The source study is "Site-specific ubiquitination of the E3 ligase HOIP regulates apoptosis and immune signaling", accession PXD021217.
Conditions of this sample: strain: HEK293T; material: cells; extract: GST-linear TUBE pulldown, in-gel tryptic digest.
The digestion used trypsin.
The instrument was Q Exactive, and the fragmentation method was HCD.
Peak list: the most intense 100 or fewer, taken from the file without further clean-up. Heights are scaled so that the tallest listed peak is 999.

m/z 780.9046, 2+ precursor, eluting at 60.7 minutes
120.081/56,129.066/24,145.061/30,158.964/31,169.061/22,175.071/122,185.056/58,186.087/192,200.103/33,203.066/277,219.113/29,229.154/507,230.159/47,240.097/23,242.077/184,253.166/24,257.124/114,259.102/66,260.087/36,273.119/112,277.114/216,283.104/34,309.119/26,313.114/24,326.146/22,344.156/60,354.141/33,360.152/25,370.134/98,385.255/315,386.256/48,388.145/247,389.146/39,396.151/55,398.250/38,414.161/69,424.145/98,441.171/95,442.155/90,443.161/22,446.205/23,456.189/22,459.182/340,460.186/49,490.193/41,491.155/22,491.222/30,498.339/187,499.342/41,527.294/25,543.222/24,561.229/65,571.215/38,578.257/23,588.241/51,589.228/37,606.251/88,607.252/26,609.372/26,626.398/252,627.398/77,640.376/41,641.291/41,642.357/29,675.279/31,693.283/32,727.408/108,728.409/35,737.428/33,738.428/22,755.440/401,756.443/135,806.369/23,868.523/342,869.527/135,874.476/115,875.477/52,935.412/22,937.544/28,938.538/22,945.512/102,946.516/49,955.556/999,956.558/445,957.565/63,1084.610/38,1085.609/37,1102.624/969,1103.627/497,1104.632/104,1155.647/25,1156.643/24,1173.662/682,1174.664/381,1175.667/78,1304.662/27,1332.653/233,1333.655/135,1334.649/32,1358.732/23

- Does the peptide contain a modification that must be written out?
  No modifications to list.

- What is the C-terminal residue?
  L/I (leucine or isoleucine).

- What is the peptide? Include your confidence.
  {"DSGQAFSLEQLRPL": "99%"}

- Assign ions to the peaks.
  229.154: y2 | 385.255: y3 | 498.339: y4 | 626.398: y5 | 755.440: y6 | 868.523: y7 | 955.556: y8 | 1102.624: y9 | 1173.662: y10 | 1358.732: y12 | 203.066: b2 | 260.087: b3 | 388.145: b4 | 459.182: b5 | 606.251: b6 | 693.283: b7 | 806.369: b8 | 935.412: b9 | 1332.653: b12 | 609.372: y5-17 | 737.428: y6-18 | 937.544: y8-18 | 1084.610: y9-18 | 1155.647: y10-18 | 642.357: y11-18(2+) | 185.056: b2-18 | 242.077: b3-18 | 370.134: b4-18 | 441.171: b5-18 | 442.155: b5-17 | 588.241: b6-18 | 589.228: b6-17 | 675.279: b7-18 | 175.071: a2 | 360.152: a4 | 578.257: a6 | 1304.662: a12 | 145.061: SG internal | 186.087: GQ internal | 200.103: QA internal | 219.113: AF internal | 257.124: GQA internal | 273.119: SGQ internal | 344.156: SGQA internal | 398.250: QLR internal | 527.294: EQLR internal | 120.081: immonium F | 230.159: y2+i | 386.256: y3+i | 389.146: b4+i | 443.161: b5-17+i | 460.186: b5+i | 499.342: y4+i | 607.252: b6+i | 627.398: y5+i | 738.428: y6-18+i | 756.443: y6+i | 869.527: y7+i | 956.558: y8+i | 957.565: y8+2i | 1085.609: y9-18+i | 1103.627: y9+i | 1104.632: y9+2i | 1156.643: y10-18+i | 1174.664: y10+i | 1175.667: y10+2i | 1333.655: b12+i | 1334.649: b12+2i